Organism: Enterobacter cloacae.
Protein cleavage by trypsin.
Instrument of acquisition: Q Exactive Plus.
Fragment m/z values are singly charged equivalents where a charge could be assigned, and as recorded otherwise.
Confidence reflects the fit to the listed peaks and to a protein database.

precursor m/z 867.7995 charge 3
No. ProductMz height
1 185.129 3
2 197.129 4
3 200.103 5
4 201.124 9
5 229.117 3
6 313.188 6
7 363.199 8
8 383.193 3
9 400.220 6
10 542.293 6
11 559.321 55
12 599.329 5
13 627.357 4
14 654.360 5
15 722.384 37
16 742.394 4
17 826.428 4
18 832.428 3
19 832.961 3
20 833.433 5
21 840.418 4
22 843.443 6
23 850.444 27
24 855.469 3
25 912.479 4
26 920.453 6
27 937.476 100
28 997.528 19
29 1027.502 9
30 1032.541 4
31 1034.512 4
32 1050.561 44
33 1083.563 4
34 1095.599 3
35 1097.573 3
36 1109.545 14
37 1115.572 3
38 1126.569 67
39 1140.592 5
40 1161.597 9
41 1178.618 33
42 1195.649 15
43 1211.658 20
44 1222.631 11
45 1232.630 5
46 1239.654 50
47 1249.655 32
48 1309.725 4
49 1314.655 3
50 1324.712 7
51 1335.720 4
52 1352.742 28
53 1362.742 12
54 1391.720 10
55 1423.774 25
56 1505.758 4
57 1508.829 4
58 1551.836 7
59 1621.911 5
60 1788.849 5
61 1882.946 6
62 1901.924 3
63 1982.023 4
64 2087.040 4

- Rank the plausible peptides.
  - VDLNRPMK(carb)EILAQLSQYPVSTR	90%

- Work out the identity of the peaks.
  185.129 internal-LA, 197.129 internal-PV, 200.103 internal-AQ, 201.124 internal-LS, 229.117 internal-DL, 313.188 internal-LAQ, 363.199 y3, 400.220 internal-AQLS, 542.293 y5-NH3, 559.321 y5, 722.384 y6, 826.428 b7, 832.428 y7-H2O, 832.961 b14^2, 850.444 y7, 920.453 y8-NH3, 937.476 y8, 997.528 b8, 1032.541 y9-H2O, 1050.561 y9, 1109.545 b9-NH3, 1126.569 b9, 1161.597 y10-NH3, 1178.618 y10, 1211.658 a10, 1222.631 b10-NH3, 1232.630 y11-NH3, 1239.654 b10, 1249.655 y11, 1335.720 b11-NH3, 1352.742 b11, 1362.742 y12, 1423.774 b12, 1551.836 b13

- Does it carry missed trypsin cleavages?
  It has none.

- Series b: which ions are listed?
  b7, b8, b9, b10, b11, b12, b13 and b14.